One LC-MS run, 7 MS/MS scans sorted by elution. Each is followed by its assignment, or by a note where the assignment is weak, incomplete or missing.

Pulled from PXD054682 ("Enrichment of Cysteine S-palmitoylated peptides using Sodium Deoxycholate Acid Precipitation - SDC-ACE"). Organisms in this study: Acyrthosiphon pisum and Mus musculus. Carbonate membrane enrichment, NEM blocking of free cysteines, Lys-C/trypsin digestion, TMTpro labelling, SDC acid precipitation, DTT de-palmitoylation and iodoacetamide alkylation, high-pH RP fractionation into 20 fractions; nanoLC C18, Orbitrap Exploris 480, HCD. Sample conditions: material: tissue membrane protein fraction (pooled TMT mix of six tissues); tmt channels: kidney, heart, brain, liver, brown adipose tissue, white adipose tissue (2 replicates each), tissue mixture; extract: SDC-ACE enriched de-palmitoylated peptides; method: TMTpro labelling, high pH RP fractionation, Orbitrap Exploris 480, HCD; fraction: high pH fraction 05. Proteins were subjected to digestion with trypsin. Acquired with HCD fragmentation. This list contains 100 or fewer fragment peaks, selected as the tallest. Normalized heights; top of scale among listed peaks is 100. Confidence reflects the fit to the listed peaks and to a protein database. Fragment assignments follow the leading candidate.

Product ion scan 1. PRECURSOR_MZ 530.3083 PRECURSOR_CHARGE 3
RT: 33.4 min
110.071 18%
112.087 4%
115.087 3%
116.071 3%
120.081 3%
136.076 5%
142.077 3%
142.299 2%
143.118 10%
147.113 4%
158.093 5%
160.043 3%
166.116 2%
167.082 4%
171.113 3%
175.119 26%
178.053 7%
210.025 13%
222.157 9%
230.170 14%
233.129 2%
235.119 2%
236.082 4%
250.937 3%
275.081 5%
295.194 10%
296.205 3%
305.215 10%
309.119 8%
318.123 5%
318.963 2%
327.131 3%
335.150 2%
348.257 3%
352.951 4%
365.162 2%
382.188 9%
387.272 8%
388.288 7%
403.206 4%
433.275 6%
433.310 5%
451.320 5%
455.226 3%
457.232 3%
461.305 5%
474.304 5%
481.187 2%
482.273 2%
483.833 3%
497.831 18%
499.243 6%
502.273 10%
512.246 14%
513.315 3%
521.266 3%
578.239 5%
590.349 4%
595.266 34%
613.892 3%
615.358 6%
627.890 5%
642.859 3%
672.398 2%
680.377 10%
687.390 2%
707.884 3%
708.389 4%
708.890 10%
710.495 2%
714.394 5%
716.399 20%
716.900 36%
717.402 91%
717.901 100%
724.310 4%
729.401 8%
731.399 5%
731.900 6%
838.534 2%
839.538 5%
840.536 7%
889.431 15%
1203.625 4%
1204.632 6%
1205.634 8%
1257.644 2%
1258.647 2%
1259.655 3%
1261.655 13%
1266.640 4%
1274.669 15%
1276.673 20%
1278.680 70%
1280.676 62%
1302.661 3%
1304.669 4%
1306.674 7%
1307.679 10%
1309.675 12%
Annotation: 175.119 (y1 +R), 335.150 (y2 +C(cam)), 595.266 (y4 +PY), 724.310 (y5 +E), 433.310 (b1 +(tmtpro)-K), 497.831 (b3^2+ +K(tmtpro)E), 627.890 (b5^2+ +PY), 158.093 (y1-NH3), 318.123 (y2-NH3), 481.187 (y3-NH3), 578.239 (y4-NH3), 112.087 (Imm-R-NH3), 136.076 (Imm-Y), 305.215 (cleaved tag)
ID: (tmtpro)-KK(tmtpro)EPYC(cam)R, probability 0.45; alternatively K(tmtpro)K(tmtpro)EPYC(cam)R, probability 0.05; alternatively something unlisted, probability 0.50
Localization is not certain.

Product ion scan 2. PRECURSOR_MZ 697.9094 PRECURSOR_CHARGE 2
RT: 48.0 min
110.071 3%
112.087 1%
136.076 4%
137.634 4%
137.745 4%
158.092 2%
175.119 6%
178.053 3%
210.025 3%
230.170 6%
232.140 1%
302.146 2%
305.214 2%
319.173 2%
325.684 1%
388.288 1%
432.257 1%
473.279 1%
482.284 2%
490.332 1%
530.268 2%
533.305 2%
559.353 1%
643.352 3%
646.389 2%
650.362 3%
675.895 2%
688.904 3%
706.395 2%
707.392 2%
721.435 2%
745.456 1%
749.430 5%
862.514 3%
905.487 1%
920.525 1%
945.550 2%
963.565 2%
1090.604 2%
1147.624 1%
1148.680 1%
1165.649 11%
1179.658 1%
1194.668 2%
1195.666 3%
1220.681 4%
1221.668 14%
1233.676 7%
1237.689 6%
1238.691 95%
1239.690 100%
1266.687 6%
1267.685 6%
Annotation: 175.119 (y1 +R), 232.140 (y2 +G), 319.173 (y3 +S), 432.257 (y4 +I), 533.305 (y5 +T), 646.389 (y6 +I), 745.456 (y7 +V), 905.487 (y8 +C(cam)), 490.332 (b2 +(tmtpro)-KG), 650.362 (b3 +C(cam)), 749.430 (b4 +V), 862.514 (b5 +I), 963.565 (b6 +T), 482.284 (b6^2+), 158.092 (y1-NH3), 302.146 (y3-NH3), 945.550 (b6-H2O), 473.279 (b6-H2O^2+), 721.435 (a4), 688.904 (precursor-H2O^2+), 112.087 (Imm-R-NH3), 305.214 (cleaved tag)
ID: (tmtpro)-KGC(cam)VITISGR, probability 0.45; alternatively K(tmtpro)GC(cam)VITISGR, probability 0.45
Localization is not certain.

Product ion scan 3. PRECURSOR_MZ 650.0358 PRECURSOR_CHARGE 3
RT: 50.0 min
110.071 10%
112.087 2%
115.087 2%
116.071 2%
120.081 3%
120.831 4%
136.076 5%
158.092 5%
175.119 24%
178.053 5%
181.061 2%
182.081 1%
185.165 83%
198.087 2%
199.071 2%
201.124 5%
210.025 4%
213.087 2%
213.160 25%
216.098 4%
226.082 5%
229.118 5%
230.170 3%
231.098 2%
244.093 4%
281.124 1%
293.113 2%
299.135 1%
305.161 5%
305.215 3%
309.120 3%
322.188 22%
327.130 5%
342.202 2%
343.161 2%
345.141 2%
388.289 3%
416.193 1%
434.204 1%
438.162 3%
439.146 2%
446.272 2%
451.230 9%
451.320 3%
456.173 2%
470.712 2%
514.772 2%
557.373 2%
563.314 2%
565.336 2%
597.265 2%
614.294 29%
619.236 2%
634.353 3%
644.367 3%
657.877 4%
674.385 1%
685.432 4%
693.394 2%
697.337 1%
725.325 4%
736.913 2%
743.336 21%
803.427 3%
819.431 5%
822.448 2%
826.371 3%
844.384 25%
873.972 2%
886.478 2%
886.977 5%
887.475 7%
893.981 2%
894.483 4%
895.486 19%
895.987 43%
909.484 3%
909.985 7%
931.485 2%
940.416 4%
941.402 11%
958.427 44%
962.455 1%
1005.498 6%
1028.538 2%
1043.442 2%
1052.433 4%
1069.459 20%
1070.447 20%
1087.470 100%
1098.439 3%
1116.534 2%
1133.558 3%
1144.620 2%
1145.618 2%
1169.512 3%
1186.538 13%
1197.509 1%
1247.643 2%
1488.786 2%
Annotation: 175.119 (y1 +R), 563.314 (y5), 634.353 (y6 +A), 819.431 (y8 +GQ), 1005.498 (y10 +GE), 1133.558 (y11 +Q), 565.336 (b7^2+), 657.877 (b9^2+ +GQ), 693.394 (b10^2+ +A), 736.913 (b11^2+ +S), 158.092 (y1-NH3), 1116.534 (y11-NH3), 557.373 (b2-NH3), 685.432 (b3-NH3), 112.087 (Imm-R-NH3), 305.215 (cleaved tag)
ID: (tmtpro)-RLQIQGEGQASSTIR, probability 0.85; alternatively something unlisted, probability 0.15

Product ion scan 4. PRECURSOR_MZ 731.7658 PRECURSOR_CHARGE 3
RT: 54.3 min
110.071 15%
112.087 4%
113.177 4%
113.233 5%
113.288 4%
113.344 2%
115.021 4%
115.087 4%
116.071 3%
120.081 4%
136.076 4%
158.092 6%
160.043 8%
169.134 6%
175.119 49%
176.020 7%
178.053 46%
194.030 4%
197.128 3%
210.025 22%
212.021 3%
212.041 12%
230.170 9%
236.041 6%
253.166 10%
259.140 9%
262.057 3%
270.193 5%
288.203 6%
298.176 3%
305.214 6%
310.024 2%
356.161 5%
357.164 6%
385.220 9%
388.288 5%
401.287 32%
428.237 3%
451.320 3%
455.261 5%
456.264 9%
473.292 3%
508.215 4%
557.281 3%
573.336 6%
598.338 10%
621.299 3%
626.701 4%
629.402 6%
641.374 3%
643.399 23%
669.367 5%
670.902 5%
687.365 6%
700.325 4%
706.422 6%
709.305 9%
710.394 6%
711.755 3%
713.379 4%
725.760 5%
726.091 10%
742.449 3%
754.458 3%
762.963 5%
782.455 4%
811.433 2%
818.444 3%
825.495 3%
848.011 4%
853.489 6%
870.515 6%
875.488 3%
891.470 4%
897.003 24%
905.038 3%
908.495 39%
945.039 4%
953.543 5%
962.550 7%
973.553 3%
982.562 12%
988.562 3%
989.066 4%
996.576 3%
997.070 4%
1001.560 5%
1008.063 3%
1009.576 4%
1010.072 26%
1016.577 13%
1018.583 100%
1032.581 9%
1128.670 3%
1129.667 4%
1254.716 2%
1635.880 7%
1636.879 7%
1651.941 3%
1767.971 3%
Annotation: 175.119 (y1 +R), 288.203 (y2 +I), 401.287 (y3 +I), 573.336 (y5 +GD), 710.394 (y6 +H), 908.495 (y8 +PT), 670.902 (y9^2+ +K(tmtpro)), 706.422 (y10^2+ +A), 762.963 (y11^2+ +L), 848.011 (y13^2+ +GL), 905.038 (y14^2+ +N), 962.550 (y15^2+ +D), 270.193 (b2 +LR), 385.220 (b3 +D), 669.367 (b6 +NGL), 782.455 (b7 +L), 853.489 (b8 +A), 643.399 (b9^2+ +K(tmtpro)), 742.449 (b11^2+ +PT), 897.003 (b14^2+ +HGD), 953.543 (b15^2+ +I), 158.092 (y1-NH3), 891.470 (y8-NH3), 253.166 (b2-NH3), 945.039 (b15-NH3^2+), 641.374 (a6), 754.458 (a7), 825.495 (a8), 725.760 (precursor-H2O^3+), 726.091 (precursor-NH3^3+), 508.215 (int. PTHGD), 621.299 (int. PTHGDI), 110.071 (Imm-H), 112.087 (Imm-R-NH3), 305.214 (cleaved tag)
ID: LRDNGLLAK(tmtpro)PTHGDIIR, probability 0.99

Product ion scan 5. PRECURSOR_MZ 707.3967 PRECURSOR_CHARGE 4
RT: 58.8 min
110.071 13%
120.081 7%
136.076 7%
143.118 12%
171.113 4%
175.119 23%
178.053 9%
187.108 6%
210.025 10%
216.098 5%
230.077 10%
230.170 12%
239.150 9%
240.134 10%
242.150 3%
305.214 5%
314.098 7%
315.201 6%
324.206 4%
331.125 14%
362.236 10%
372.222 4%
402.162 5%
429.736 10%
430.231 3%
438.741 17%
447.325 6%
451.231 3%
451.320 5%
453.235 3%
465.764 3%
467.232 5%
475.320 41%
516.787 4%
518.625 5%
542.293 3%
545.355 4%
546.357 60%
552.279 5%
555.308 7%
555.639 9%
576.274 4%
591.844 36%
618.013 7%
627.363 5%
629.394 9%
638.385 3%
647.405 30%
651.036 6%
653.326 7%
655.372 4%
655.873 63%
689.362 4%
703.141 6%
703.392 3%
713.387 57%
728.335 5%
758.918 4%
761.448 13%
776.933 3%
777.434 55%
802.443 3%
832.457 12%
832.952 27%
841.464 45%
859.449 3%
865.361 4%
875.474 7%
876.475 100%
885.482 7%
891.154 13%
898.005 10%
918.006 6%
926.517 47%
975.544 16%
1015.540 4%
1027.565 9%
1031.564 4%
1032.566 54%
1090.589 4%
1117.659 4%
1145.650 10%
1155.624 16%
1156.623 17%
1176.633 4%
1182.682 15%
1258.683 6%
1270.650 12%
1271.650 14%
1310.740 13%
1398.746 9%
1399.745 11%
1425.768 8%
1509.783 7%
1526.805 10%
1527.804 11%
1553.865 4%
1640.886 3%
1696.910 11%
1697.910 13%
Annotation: 175.119 (y1 +R), 451.231 (y3 +FE), 552.279 (y4 +T), 653.326 (y5 +T), 1182.682 (y7 +PK(tmtpro)), 591.844 (y7^2+), 627.363 (y8^2+ +A), 1310.740 (y9 +G), 655.873 (y9^2+), 1425.768 (y10 +D), 713.387 (y10^2+), 171.113 (b2 +GI), 242.150 (b3 +A), 758.918 (b12^2+), 143.118 (a2), 703.141 (precursor-NH3^4+), 331.125 (int. TND), 402.162 (int. ATND), 120.081 (Imm-F), 305.214 (cleaved tag), 703.392 (precursor-NH3^4+ 13C)
ID: GIATNDVGIQK(tmtpro)DGAPK(tmtpro)TTFER, probability 0.99

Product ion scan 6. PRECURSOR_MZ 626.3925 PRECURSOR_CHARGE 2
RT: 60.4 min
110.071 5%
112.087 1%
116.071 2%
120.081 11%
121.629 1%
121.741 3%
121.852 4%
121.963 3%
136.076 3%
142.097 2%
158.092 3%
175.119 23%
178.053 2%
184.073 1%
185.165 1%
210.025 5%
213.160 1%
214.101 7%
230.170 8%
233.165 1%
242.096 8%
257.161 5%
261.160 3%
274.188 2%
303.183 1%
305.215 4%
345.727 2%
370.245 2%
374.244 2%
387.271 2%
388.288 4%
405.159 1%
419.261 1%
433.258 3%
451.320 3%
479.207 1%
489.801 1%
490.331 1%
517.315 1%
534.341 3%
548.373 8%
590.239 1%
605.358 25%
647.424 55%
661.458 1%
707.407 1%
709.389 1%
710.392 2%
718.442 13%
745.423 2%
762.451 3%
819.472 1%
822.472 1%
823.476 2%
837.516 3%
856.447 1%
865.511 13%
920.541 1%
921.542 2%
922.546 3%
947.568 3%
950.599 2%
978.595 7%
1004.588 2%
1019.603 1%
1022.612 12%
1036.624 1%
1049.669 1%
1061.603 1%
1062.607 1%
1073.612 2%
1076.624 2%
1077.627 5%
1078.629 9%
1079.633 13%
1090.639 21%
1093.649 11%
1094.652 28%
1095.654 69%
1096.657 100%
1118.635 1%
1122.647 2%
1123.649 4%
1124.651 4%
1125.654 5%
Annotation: 175.119 (y1 +R), 274.188 (y2 +V), 387.271 (y3 +L), 534.341 (y4 +F), 647.424 (y5 +I), 762.451 (y6 +D), 819.472 (y7 +G), 490.331 (b2 +K(tmtpro)G), 605.358 (b3 +D), 718.442 (b4 +I), 865.511 (b5 +F), 433.258 (b5^2+), 978.595 (b6 +L), 489.801 (b6^2+), 158.092 (y1-NH3), 257.161 (y2-NH3), 370.245 (y3-NH3), 517.315 (y4-NH3), 745.423 (y6-NH3), 837.516 (a5), 950.599 (a6), 374.244 (int. IFL), 112.087 (Imm-R-NH3), 120.081 (Imm-F), 305.215 (cleaved tag)
ID: K(tmtpro)GDIFLVR, probability 0.70; alternatively (tmtpro)-KGDIFLVR, probability 0.25
Localization is not certain.

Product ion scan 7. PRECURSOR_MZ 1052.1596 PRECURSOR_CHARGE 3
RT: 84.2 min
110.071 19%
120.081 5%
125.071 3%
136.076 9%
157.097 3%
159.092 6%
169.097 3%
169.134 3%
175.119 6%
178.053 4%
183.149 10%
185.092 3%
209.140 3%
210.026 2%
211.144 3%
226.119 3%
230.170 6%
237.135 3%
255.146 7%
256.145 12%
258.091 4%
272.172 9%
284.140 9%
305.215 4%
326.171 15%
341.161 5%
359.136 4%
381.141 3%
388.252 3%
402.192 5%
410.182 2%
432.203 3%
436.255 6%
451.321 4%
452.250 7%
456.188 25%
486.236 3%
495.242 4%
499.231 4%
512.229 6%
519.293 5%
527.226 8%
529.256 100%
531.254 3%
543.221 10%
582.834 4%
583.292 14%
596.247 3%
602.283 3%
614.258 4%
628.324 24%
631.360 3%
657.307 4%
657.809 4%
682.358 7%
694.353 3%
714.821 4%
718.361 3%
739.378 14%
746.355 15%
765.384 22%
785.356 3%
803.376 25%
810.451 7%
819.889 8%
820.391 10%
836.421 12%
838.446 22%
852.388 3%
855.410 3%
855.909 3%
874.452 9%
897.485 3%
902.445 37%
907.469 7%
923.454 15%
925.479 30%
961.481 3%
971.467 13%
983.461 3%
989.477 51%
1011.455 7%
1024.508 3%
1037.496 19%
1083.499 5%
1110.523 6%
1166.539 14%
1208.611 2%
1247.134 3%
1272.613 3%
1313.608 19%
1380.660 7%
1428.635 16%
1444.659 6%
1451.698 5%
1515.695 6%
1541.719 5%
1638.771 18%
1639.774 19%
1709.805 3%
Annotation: 175.119 (y1 +R), 272.172 (y2 +P), 432.203 (y3 +C(cam)), 529.256 (y4 +P), 628.324 (y5 +V), 765.384 (y6 +H), 836.421 (y7 +A), 923.454 (y8 +S), 1037.496 (y9 +N), 1166.539 (y10 +E), 1313.608 (y11 +F), 657.307 (y11^2+), 1428.635 (y12 +D), 714.821 (y12^2+), 1541.719 (y13 +I), 1638.771 (y14 +P), 819.889 (y14^2+), 1709.805 (y15 +A), 855.410 (y15^2+), 436.255 (b1 +(tmtpro)-M), 583.292 (b2 +M(ox)), 746.355 (b3 +Y), 803.376 (b4 +G), 902.445 (b5 +V), 989.477 (b6 +S), 1272.613 (b8 +PW), 1444.659 (b10 +GD), 1515.695 (b11 +A), 255.146 (y2-NH3), 512.229 (y4-NH3), 519.293 (b2-CH4SO), 682.358 (b3-CH4SO), 739.378 (b4-CH4SO), 838.446 (b5-CH4SO), 925.479 (b6-CH4SO), 971.467 (b6-H2O), 1208.611 (b8-CH4SO), 1380.660 (b10-CH4SO), 1451.698 (b11-CH4SO), 718.361 (a3), 874.452 (a5), 961.481 (a6), 157.097 (int. GV), 169.097 (int. AP), 183.149 (int. PI-CO), 185.092 (int. SP), 209.140 (int. HV-CO), 211.144 (int. PI), 237.135 (int. HV), 256.145 (int. PW-CO), 258.091 (int. PC(cam)), 284.140 (int. PW), 326.171 (int. PID), 341.161 (int. PWG), 359.136 (int. WGD), 410.182 (int. NSAH), 456.188 (int. PWGD), 527.226 (int. PWGDA), 602.283 (int. PIDFE), 110.071 (Imm-H), 120.081 (Imm-F), 136.076 (Imm-Y), 159.092 (Imm-W), 305.215 (cleaved tag), 657.809 (y11^2+ 13C), 820.391 (y14^2+ 13C), 855.909 (y15^2+ 13C), 1639.774 (y14 13C)
ID: (tmtpro)-MM(ox)YGVSPWGDAPIDFENSAHVPC(cam)PR via the M+1 peak, probability 0.75; alternatively (tmtpro)-M(ox)MYGVSPWGDAPIDFENSAHVPC(cam)PR via the M+1 peak, probability 0.20
Localization is not certain.